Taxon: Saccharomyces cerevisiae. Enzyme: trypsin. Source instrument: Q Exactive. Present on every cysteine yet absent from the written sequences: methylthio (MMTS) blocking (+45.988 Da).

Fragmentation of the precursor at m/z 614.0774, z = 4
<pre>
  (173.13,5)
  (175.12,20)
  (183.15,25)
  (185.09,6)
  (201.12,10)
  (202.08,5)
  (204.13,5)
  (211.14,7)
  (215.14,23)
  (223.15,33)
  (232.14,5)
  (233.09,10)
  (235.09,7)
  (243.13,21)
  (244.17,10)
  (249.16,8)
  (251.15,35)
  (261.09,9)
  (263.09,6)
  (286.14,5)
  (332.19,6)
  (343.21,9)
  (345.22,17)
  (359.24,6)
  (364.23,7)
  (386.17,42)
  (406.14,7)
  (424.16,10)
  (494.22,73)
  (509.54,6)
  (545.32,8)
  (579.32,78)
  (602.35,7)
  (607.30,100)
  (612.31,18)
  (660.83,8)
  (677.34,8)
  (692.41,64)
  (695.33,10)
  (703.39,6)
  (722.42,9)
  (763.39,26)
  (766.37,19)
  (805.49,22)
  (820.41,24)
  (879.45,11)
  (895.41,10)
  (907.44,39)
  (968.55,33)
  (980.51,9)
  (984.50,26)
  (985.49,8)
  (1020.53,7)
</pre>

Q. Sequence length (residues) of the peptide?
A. Length: 23 residues.

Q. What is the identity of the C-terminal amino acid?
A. That is arginine (R).

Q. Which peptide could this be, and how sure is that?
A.
* HIISEDALTKDPILSGGVICLGR, 0.99

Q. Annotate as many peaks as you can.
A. 173.13 IS-CO internal; 175.12 y1+; 183.15 PI-CO internal; 201.12 IS internal; 202.08 SGG internal; 211.14 PI internal; 215.14 LT internal; 223.15 a2+; 232.14 y2+; 235.09 IC-CO internal; 251.15 b2+; 263.09 IC internal; 345.22 y3+; 364.23 b3+; 494.22 y4+; 607.30 y5+; 612.31 b11++; 660.83 b12++; 695.33 b6+; 763.39 y7+; 766.37 b7+; 820.41 y8+; 879.45 b8+; 907.44 y9+; 980.51 b9+; 1020.53 y10+

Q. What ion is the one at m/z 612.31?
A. The peak at m/z 612.31 is assigned to b11++, which represents the first 11 residues (HIISEDALTKD), charge 2+.

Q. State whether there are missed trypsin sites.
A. The missed-cleavage count is 1, with no cut after K10.